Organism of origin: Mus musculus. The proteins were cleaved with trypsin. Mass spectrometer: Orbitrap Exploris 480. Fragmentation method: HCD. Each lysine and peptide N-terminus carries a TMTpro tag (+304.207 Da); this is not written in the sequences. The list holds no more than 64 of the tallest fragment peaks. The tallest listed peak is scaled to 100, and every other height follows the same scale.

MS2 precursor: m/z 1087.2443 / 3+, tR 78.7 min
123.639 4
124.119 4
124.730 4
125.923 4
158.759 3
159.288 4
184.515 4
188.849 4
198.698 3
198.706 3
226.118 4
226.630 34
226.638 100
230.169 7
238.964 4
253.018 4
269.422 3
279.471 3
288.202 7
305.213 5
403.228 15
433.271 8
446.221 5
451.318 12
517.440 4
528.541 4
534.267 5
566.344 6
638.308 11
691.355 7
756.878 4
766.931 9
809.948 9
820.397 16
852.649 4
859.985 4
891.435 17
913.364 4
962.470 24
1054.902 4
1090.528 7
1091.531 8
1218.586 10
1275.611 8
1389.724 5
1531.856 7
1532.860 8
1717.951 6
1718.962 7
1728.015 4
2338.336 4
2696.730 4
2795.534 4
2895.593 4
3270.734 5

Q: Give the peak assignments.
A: 451.32 [y1]; 566.34 [y2]; 1531.86 [y8]; 809.95 [y9 2+]; 1717.95 [y10]; 433.27 [b1]; 691.36 [b3]; 820.40 [b4]; 891.44 [b5]; 962.47 [b6]; 1090.53 [b7]; 1218.59 [b8]; 1275.61 [b9]; 226.12 [internal GPA]; 305.21 [whole tag]; 1091.53 [b7 iso1]; 1532.86 [y8 iso1]; 1718.96 [y10 iso1]

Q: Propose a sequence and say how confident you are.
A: QEEEAAQQGPAVVSPASDYKDK
Estimated confidence: 0.99

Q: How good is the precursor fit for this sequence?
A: Error in ppm: -2.4 (calculated m/z 1087.2469).

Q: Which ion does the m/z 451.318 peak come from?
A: m/z: 451.318 | Ion: y1 | Description: the last residue (K), charge 1+

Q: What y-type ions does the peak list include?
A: y1, y2, y8, y9 and y10.